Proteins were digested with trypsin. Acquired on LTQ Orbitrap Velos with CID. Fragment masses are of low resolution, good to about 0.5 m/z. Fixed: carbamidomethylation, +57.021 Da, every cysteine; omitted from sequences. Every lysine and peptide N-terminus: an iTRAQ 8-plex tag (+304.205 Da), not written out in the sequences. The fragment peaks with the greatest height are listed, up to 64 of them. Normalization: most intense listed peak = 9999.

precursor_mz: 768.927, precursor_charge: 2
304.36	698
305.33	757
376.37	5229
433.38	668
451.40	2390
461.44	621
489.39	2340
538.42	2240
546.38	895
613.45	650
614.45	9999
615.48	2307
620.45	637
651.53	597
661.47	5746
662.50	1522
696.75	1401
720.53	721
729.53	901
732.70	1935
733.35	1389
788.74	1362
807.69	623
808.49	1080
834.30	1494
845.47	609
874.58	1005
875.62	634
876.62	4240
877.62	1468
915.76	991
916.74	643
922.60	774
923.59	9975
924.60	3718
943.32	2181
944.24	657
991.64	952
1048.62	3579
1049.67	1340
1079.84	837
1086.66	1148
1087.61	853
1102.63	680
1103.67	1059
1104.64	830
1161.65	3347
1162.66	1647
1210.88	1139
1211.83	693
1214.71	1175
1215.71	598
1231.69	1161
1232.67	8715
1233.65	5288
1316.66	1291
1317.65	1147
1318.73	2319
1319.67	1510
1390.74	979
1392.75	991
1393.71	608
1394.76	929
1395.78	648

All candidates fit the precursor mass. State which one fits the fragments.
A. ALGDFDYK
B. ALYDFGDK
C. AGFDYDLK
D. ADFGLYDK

Candidate A: ALGDFDYK.

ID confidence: 0.99
Peak labels: {"y1 +K": 451.40, "y2 +Y": 614.45, "y3 +D": 729.53, "y4 +F": 876.62, "y5 +D": 991.64, "y6 +G": 1048.62, "y7 +L": 1161.65, "b1 +A": 376.37, "b2 +L": 489.39, "b3 +G": 546.38, "b4 +D": 661.47, "b5 +F": 808.49, "b6 +D": 923.59, "b7 +Y": 1086.66, "y1-H2O": 433.38, "a2": 461.44, "y2 M+1": 615.48, "b4 M+1": 662.50, "y4 M+1": 877.62, "b6 M+1": 924.60, "y6 M+1": 1049.67, "b7 M+1": 1087.61, "y7 M+1": 1162.66}